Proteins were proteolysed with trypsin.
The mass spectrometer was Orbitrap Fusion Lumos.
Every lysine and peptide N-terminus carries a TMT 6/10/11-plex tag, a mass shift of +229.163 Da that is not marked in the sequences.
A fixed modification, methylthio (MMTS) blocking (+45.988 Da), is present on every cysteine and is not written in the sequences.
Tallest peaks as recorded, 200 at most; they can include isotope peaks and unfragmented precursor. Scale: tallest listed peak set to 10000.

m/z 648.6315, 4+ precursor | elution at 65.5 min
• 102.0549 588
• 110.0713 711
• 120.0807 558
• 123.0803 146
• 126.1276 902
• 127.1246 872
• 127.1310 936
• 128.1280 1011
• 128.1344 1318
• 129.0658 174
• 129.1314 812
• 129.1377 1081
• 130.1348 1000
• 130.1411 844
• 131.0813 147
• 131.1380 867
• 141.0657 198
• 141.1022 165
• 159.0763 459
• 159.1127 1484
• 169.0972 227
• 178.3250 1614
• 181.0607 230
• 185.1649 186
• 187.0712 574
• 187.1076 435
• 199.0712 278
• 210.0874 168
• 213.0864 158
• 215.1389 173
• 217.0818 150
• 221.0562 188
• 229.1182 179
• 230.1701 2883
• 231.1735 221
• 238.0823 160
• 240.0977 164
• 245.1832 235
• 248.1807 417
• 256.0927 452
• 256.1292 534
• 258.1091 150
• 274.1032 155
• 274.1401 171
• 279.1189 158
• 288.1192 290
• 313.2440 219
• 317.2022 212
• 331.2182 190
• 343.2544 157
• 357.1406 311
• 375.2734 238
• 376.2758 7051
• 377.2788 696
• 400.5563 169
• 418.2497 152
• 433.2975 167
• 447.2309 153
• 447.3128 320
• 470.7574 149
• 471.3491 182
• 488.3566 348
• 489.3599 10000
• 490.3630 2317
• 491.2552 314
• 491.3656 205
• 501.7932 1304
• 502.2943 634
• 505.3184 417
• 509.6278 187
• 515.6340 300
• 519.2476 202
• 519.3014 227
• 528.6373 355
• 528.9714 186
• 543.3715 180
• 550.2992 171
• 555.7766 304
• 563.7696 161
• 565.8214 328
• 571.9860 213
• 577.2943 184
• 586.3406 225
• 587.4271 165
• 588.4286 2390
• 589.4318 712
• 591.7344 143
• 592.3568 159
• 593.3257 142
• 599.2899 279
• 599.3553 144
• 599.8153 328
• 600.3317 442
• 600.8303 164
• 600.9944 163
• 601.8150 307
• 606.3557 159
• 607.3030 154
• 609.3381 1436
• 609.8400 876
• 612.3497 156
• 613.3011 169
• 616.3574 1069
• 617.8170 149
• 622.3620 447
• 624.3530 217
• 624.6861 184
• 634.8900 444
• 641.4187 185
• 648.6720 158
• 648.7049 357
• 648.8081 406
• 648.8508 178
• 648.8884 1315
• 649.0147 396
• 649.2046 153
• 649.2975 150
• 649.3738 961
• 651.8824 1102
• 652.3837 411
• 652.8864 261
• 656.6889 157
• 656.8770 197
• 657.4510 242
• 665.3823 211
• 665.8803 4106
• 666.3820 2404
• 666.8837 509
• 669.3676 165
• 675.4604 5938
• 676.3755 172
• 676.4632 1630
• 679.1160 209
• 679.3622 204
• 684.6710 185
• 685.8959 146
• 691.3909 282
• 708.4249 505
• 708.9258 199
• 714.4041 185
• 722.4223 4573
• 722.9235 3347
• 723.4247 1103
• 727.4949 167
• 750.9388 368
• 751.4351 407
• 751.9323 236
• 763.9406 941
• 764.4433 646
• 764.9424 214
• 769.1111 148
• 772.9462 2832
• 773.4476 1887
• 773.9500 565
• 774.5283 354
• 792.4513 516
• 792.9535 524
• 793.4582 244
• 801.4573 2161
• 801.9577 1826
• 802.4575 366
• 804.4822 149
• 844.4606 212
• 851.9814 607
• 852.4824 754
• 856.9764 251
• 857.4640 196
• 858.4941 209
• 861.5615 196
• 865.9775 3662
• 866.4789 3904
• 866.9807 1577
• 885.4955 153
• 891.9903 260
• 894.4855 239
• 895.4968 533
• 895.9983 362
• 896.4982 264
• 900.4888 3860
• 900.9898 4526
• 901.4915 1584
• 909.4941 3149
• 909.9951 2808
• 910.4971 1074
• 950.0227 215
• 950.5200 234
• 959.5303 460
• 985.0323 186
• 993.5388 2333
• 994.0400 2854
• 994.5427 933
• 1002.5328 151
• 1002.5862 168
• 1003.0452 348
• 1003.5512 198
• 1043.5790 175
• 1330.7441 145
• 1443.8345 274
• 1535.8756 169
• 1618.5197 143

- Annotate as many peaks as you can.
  {"376.28": "y1 +K", "489.36": "y2 +I", "245.18": "y2(2+)", "588.43": "y3 +V", "675.46": "y4 +S", "774.53": "y5 +V", "861.56": "y6 +S", "317.20": "b1 +S", "418.25": "b2 +T", "519.30": "b3 +T", "1002.59": "b7", "501.79": "b7(2+)", "565.82": "b8(2+) +Q", "609.34": "b9(2+) +S", "1330.74": "b10 +I", "665.88": "b10(2+)", "1443.83": "b11 +L", "722.42": "b11(2+)", "772.95": "b12(2+) +T", "801.46": "b13(2+) +G", "865.98": "b14(2+) +E", "909.49": "b15(2+) +S", "471.35": "y2-H2O", "657.45": "y4-H2O", "600.33": "b9-H2O(2+)", "656.88": "b10-H2O(2+)", "763.94": "b12-H2O(2+)", "792.45": "b13-H2O(2+)", "856.98": "b14-H2O(2+)", "857.46": "b14-NH3(2+)", "900.49": "b15-H2O(2+)", "950.02": "b16-H2O(2+)", "993.54": "b17-H2O(2+)", "131.08": "internal TG-CO", "141.07": "internal TG-H2O", "159.08": "internal TG", "159.11": "internal SV-CO", "169.10": "internal SV-H2O", "187.07": "internal GE", "187.11": "internal SV", "199.07": "internal ES-H2O", "215.14": "internal TL", "217.08": "internal ES", "256.09": "internal GES-H2O", "256.13": "internal SVS-H2O", "274.10": "internal GES", "274.14": "internal SVS", "288.12": "internal TGE", "102.05": "imm. E", "230.17": "whole tag", "126.13": "reporter ion", "127.12": "reporter ion", "127.13": "reporter ion", "128.13": "reporter ion", "128.13": "reporter ion", "129.13": "reporter ion", "129.14": "reporter ion", "130.13": "reporter ion", "130.14": "reporter ion", "131.14": "reporter ion", "231.17": "whole tag isotope", "377.28": "y1 isotope", "490.36": "y2 isotope", "491.37": "y2 2nd isotope", "502.29": "b7(2+) isotope", "589.43": "y3 isotope", "600.83": "b9-H2O(2+) isotope", "609.84": "b9(2+) isotope", "666.38": "b10(2+) isotope", "666.88": "b10(2+) 2nd isotope", "676.46": "y4 isotope", "722.92": "b11(2+) isotope", "723.42": "b11(2+) 2nd isotope", "764.44": "b12-H2O(2+) isotope", "764.94": "b12-H2O(2+) 2nd isotope", "773.45": "b12(2+) isotope", "773.95": "b12(2+) 2nd isotope", "792.95": "b13-H2O(2+) isotope", "793.46": "b13-H2O(2+) 2nd isotope", "801.96": "b13(2+) isotope", "802.46": "b13(2+) 2nd isotope", "866.48": "b14(2+) isotope", "866.98": "b14(2+) 2nd isotope", "900.99": "b15-H2O(2+) isotope", "901.49": "b15-H2O(2+) 2nd isotope", "910.00": "b15(2+) isotope", "910.50": "b15(2+) 2nd isotope", "950.52": "b16-H2O(2+) isotope", "994.04": "b17-H2O(2+) isotope", "994.54": "b17-H2O(2+) 2nd isotope"}

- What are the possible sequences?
  STTLRVDQSILTGESVSVIK 99%

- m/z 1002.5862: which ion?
  The peak at m/z 1002.5862 comes from b7, that is, the first 7 residues (STTLRVD), charge 1+.

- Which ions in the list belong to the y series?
  y1, y2, y3, y4, y5 and y6.